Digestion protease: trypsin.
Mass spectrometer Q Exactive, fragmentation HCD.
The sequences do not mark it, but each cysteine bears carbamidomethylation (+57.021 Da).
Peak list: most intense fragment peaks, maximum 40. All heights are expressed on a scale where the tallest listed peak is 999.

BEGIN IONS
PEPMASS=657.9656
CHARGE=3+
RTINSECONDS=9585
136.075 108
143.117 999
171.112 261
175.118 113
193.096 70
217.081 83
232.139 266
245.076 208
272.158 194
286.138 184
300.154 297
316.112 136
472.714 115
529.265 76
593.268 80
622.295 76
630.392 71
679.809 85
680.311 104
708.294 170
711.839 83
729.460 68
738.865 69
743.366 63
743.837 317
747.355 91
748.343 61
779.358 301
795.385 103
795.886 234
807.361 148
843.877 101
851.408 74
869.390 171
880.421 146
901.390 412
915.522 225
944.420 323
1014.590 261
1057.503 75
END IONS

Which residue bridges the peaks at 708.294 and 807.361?
They sit 99.067 apart, and that matches valine (V) (residue mass 99.068).

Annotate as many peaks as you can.
175.118 (y1+); 232.139 (y2+); 593.268 (y5+); 708.294 (y6+); 807.361 (y7+); 944.420 (y8+); 472.714 (y8++); 1057.503 (y9+); 622.295 (y10++); 679.809 (y11++); 743.837 (y13++); 779.358 (y14++); 843.877 (y15++); 901.390 (y16++); 171.112 (b2+); 286.138 (b3+); 743.366 (y7-CH4SO+); 880.421 (y8-CH4SO+); 711.839 (y13-CH4SO++); 747.355 (y14-CH4SO++); 869.390 (y16-CH4SO++); 143.117 (a2+); 217.081 (int(DE-CO)); 245.076 (int(DE)); 316.112 (int(DEA)); 680.311 (y11++ iso1)

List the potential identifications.
AVDEAGADWIHVDVM[Oxidation]DGR (99%)